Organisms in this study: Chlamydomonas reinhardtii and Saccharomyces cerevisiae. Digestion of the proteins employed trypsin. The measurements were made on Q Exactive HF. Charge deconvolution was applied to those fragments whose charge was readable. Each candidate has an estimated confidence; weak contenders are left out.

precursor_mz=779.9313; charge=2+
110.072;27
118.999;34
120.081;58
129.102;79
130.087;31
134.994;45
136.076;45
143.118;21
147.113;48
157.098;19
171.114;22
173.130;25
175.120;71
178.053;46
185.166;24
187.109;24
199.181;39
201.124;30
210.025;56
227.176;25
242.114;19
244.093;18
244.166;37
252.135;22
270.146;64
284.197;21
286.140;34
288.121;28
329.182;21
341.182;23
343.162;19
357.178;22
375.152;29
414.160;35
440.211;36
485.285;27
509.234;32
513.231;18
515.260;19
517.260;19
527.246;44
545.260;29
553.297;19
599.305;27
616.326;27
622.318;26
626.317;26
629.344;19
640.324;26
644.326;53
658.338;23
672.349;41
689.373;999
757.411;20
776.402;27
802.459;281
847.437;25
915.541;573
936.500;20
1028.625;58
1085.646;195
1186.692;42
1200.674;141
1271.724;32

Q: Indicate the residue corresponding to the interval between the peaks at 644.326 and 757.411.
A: A residue mass of 113.084, that of leucine or isoleucine (L/I), matches the observed gap of 113.085.

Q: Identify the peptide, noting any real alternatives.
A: {"VSTADGILIPGGFGVR": "firm"}

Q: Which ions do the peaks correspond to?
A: 689.373 y7 | 915.541 y9 | 802.459 y8 | 1085.646 y11 | 1200.674 y12 | 129.102 GV-CO internal | 175.120 y1 | 270.146 b3-H2O | 120.081 imm(F) | 1028.625 y10 | 644.326 b7 | 672.349 y7-NH3 | 199.181 IL-CO internal | 286.140 DGI internal | 1271.724 y13 | 375.152 STAD internal | 288.121 TAD internal | 626.317 b7-H2O | 227.176 IL internal | 187.109 b2 | 341.182 b4-H2O | 171.114 GI internal | 357.178 ADGI internal | 284.197 GIL internal | 143.118 GI-CO internal | 757.411 b8 | 515.260 PGGFGV internal | 157.098 GV internal | 244.093 ADG internal | 513.231 b6-H2O